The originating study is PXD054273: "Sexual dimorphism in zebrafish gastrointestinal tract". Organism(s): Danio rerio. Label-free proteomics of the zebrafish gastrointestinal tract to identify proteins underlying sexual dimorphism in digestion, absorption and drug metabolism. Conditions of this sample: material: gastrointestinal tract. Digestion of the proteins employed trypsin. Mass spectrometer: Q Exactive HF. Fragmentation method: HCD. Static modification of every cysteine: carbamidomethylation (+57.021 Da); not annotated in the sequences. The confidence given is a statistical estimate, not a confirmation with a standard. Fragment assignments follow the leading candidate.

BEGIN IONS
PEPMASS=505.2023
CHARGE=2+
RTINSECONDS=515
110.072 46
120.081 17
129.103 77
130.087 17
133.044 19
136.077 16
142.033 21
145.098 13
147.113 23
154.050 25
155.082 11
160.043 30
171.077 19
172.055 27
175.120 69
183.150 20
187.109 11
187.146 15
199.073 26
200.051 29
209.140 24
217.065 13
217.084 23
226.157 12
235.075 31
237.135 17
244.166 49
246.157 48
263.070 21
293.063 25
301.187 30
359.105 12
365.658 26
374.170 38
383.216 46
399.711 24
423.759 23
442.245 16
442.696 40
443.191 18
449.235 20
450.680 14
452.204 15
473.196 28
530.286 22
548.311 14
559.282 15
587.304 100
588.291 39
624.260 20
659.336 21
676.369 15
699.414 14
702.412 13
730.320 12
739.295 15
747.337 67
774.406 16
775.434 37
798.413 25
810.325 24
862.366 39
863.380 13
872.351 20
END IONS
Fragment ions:
110.072: imm H
120.081: imm F
133.044: imm C(cam)
175.120: y(1)
199.073: b(2)-64
235.075: a(2)
246.157: y(2)
263.070: b(2)
359.105: b(3)-64
365.658: y(6)-17^2
374.170: y(6)^2
383.216: y(3)
530.286: y(4)
587.304: y(5)
747.337: y(6)
862.366: y(7)
Potential peptides: {"M(+15.99)DCGFHAR": "99%"}
PTMs: oxidation on M1 | Bonds covered: 7 of 7 | Protein's organism: Danio rerio | Termini: one end was not made by the enzyme